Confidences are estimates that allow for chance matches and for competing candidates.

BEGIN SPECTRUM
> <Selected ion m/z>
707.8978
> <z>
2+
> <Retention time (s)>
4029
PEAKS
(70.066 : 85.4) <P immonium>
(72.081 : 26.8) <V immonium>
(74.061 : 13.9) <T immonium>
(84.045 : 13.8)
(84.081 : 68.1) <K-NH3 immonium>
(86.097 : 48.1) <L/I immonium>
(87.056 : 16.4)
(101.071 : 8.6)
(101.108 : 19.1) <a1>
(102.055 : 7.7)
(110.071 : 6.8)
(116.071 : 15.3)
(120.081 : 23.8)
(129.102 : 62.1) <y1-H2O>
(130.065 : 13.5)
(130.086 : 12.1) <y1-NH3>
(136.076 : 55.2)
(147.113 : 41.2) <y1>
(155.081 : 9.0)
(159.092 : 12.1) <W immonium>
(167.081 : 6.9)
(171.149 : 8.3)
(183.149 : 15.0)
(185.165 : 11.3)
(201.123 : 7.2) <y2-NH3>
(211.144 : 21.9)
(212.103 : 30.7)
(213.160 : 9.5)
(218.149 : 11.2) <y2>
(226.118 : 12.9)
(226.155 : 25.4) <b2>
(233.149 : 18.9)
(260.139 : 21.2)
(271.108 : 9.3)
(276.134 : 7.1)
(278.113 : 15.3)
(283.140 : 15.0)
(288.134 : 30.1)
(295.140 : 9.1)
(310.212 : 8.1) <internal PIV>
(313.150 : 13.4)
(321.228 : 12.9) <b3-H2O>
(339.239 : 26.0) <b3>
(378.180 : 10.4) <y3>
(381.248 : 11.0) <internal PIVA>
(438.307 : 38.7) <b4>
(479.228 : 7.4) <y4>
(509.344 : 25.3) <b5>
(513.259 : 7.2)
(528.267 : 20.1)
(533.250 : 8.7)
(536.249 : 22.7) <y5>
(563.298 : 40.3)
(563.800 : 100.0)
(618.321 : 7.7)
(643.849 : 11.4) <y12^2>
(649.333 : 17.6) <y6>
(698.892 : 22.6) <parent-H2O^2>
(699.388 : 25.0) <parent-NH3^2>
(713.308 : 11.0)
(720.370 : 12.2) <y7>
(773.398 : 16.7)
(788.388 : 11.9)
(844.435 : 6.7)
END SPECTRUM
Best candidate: KPIVAWAIGTC[+57.0215]AK 99%
Modifications: carbamidomethylation on C11; Molecular formula: C65H107N17O16S; Backbone bonds with an ion: 12 of 12; Protein: ATP-citrate synthase (CNAG_04640, J9W0K1); Species: Cryptococcus neoformans; Precursor neutral mass: 1413.781 Da; Order not shown by the fragments: none

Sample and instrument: Biological source: Cryptococcus neoformans VNI. Peptides were generated by digestion with trypsin. Analysis was carried out on Q Exactive HF.